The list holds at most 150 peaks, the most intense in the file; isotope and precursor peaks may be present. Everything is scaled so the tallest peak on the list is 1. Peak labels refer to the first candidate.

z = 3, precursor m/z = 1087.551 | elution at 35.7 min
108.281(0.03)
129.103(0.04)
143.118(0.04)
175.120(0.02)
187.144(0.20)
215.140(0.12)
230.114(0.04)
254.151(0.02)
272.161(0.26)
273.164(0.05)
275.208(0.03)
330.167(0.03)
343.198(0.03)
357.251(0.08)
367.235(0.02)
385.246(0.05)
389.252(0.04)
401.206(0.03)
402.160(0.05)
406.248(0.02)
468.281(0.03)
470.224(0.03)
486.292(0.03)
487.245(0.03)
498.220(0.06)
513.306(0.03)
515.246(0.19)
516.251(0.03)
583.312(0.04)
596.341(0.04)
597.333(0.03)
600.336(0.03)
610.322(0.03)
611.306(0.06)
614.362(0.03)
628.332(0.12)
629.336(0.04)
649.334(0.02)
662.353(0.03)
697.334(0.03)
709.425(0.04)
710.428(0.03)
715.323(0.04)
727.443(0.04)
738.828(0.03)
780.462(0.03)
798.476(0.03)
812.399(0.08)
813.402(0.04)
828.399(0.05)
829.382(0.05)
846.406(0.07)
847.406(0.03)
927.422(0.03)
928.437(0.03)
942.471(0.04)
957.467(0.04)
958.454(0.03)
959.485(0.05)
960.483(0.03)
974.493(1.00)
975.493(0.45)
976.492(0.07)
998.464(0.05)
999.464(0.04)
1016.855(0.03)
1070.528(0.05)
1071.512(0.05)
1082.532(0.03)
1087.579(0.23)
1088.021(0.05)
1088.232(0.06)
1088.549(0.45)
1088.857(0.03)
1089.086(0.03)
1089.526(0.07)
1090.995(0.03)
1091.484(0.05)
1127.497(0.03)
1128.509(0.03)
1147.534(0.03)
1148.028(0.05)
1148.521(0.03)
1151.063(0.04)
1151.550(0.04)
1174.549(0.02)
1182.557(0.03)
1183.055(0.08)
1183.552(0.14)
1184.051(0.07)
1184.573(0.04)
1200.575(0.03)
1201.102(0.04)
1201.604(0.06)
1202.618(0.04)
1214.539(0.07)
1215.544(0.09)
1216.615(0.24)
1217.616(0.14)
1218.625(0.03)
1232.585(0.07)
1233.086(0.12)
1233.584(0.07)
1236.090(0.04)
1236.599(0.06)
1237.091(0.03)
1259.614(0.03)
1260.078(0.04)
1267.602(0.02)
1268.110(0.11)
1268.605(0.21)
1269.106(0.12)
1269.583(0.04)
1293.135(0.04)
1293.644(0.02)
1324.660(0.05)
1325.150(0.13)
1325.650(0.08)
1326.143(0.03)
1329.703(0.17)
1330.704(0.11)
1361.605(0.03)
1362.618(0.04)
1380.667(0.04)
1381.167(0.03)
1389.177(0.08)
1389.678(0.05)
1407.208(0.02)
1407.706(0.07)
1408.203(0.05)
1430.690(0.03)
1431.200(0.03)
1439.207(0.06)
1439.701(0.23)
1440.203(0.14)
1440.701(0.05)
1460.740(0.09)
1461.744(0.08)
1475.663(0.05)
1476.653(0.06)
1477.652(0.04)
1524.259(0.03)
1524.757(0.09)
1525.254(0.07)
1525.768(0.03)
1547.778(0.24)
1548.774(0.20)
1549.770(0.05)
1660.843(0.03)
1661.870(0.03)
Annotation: y2 +KK = 275.208, y3 +M = 406.248, y5 +NE = 649.334, y6 +Y = 812.399, y7 +D = 927.422, y8 +A = 998.464, y9 +E = 1127.497, y10 +S = 1214.539, y11 +F = 1361.605, y12 +N = 1475.663, y20++ = 1182.557, y22++ +AV = 1267.602, b2 +TL = 215.140, b3 +G = 272.161, b4 +I = 385.246, b5 +T = 486.292, b6 +Q = 614.362, b7 +L = 727.443, b8 +A = 798.476, y1-H2O = 129.103, y14-H2O++ = 829.382, b3-H2O = 254.151, b4-H2O = 367.235, b5-H2O = 468.281, b6-H2O = 596.341, b6-NH3 = 597.333, b7-H2O = 709.425, b8-H2O = 780.462, b23-NH3++ = 1216.615, a2 = 187.144, a4 = 357.251, internal-ITQ = 343.198, b3 iso1 = 273.164, b7-H2O iso1 = 710.428, y6 iso1 = 813.402, y8 iso1 = 999.464, y9 iso1 = 1128.509, y10 iso1 = 1215.544, y11 iso1 = 1362.618
Call: TLGITQLAVAINKM(+15.99)DTVNFSEADYNEMKK
Est. probability: 99%
PTMs: oxidation on M14
Chemical formula: C141H230N36O48S2
Calculated monoisotopic mass: 3259.6105 Da
Explained intensity: 21%
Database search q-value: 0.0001
Neutral mass: 3259.631 Da
Probable second peptide in the scan: ITDANISMLELPTNSADLTR [z=2] - y1 = 175.120, b3 = 330.167, y3 = 389.252, b4 = 401.206, b5 = 515.246, b6 = 628.332, y6 = 662.353, b8 = 846.406, b9 = 959.485, y9 = 974.493, y10 = 1087.579, y12 = 1329.703, y13 = 1460.740, y14 = 1547.778

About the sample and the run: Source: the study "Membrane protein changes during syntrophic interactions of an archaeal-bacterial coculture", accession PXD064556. The study's record names Nitratidesulfovibrio vulgaris str. Hildenborough and Methanococcus maripaludis S2. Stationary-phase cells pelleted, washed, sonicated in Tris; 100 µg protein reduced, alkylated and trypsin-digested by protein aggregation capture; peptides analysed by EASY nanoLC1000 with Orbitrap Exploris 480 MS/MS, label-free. Recorded for this sample: treatment: monoculture; material: whole cells; medium: CCMA medium, anaerobic, 37 °C; time: stationary phase. Enzyme: trypsin. Fragmentation by HCD; spectra measured on Orbitrap Exploris 480.